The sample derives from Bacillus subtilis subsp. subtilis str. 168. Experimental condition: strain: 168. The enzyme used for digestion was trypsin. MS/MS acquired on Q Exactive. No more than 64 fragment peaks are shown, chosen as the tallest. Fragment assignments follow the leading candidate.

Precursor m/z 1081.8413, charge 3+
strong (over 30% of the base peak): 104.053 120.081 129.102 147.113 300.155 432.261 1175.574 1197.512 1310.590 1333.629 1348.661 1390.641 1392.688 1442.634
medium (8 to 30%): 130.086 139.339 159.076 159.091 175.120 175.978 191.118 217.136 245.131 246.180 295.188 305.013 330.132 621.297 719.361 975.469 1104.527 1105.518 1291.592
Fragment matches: y13 at 1390.641; b12 at 1310.590; immonium F at 120.081; b11 at 1197.512; internal IGE at 300.155; y3 at 432.261; y12 at 1333.629; y1-H2O at 129.102; y10 at 1175.574; immonium M at 104.053; y1 at 147.113; y1-NH3 at 130.086; y2 at 246.180; internal IM at 245.131; immonium W at 159.091; y8 at 975.469; y9 at 1104.527; internal IM-CO at 217.136; a2 at 191.118; internal PDTHAV at 621.297; internal GT at 159.076
Best match: AFNEDPDTHAVIMIGEIGGTAEE(+14.02)EAAEWVK (prob. 10%); alternatively AFNEDPDTHAVIMIGEIGGTAEEE(+14.02)AAEWVK (prob. 10%); alternatively AFNEDPDTHAVIMIGEIGGTAEEEAAE(+14.02)WVK (prob. 10%)